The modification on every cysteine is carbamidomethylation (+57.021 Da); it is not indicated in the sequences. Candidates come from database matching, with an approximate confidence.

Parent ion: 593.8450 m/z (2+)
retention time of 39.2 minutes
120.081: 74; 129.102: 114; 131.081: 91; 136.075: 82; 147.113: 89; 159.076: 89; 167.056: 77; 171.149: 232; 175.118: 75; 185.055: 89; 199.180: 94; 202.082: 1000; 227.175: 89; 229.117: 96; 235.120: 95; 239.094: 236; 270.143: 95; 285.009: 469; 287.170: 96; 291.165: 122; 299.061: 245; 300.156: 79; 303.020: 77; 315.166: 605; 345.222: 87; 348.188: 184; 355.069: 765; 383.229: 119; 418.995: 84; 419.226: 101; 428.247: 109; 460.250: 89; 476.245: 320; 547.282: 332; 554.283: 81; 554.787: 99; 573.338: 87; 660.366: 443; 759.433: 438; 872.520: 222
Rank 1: SNLLVLAGAGSGK
Posterior probability: 99%
Formula: C51H91N15O17
Monoisotopic mass: 1185.6717 Da
Error: +3.1 ppm
Intensity explained: 56%
Measured neutral mass: 1185.675 Da
Stretches of unproven order: S1-N2, S11-G12
Peaks accounted for: y1 (147.113), y3 (291.165), y4 (348.188), y5 (419.226), y6 (476.245), y7 (547.282), y8 (660.366), y9 (759.433), y10 (872.520), b2 (202.082), b3 (315.166), b4 (428.247), y1-H2O (129.102), b2-NH3 (185.055), a3 (287.170), internal LL-CO (199.180), internal LL (227.175)

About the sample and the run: Peptides were generated by digestion with trypsin. Instrument and fragmentation method: Q Exactive, HCD.